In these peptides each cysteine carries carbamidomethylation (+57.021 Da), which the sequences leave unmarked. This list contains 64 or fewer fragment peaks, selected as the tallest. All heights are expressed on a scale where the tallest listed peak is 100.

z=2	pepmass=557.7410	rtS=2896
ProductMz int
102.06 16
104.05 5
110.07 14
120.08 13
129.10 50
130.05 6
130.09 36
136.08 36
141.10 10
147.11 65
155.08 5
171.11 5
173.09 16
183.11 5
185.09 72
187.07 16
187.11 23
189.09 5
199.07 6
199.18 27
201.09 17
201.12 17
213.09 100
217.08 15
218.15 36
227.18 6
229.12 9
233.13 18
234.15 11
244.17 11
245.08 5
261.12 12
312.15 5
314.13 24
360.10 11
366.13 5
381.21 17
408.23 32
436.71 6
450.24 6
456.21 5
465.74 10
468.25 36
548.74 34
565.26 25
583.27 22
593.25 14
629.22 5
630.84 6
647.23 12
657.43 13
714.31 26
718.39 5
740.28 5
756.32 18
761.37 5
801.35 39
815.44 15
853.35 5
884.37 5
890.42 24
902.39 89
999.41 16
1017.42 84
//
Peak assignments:
m/z 147.11: y1
m/z 218.15: y2
m/z 381.21: y3
m/z 468.25: y4
m/z 583.27: y5
m/z 714.31: y6
m/z 801.35: y7
m/z 902.39: y8
m/z 1017.42: y9
m/z 213.09: b2
m/z 314.13: b3
m/z 647.23: b6
m/z 129.10: y1-18
m/z 130.09: y1-17
m/z 201.12: y2-17
m/z 450.24: y4-18
m/z 565.26: y5-18
m/z 999.41: y9-18
m/z 629.22: b6-18
m/z 185.09: a2
m/z 548.74: precursor-18^2+
m/z 189.09: TS internal
m/z 199.07: DT-18 internal
m/z 217.08: DT internal
m/z 366.13: DSY internal
m/z 104.05: M immonium
m/z 136.08: Y immonium
Best hit: PDTSMDSYAK
Estimated probability: 0.99
Calculated monoisotopic mass: 1113.4648 Da
Precursor mass error: +2.3 ppm
Taxon: Homo sapiens
Precursor neutral mass: 1113.467 Da

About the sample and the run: The sample was taken from Homo sapiens. MS/MS fragmentation: HCD.